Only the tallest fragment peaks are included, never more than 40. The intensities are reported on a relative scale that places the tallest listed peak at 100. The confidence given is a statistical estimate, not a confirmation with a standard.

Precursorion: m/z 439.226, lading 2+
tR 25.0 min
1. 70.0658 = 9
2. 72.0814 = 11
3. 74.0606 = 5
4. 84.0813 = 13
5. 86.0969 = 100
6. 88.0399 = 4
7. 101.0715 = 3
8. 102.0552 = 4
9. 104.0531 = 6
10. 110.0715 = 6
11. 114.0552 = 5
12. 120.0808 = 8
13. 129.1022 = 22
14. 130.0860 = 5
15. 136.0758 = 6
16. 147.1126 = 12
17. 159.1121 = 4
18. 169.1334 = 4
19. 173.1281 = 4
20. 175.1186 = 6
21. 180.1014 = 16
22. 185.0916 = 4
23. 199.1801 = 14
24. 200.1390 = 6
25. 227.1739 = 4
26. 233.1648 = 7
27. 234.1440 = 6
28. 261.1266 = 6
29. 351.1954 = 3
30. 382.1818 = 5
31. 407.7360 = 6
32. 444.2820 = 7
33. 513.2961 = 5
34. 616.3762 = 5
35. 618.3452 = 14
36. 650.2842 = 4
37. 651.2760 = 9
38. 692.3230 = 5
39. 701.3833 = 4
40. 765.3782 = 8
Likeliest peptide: LLTGDCQK (0.75) / LLENM[Oxidation]NK (0.10)
Observed mass: 876.437 Da
Identified fragments for the leading candidate: 86.0969 -> immonium L/I, 129.1022 -> y1-H2O+, 199.1801 -> a2+, 84.0813 -> immonium K-NH3, 147.1126 -> y1+, 651.2760 -> y6+, 74.0606 -> immonium T, 130.0860 -> y1-NH3+, 88.0399 -> immonium D, 227.1739 -> b2+, 101.0715 -> immonium Q

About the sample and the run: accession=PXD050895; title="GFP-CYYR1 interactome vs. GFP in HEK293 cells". The analysed material came from Homo sapiens. Conditions of this sample: strain: HEK293; material: cell lysate; extract: GFP-Trap affinity pull-down. The proteins underwent trypsin digestion. Instrument used: Q Exactive HF-X. Fragmentation used: HCD.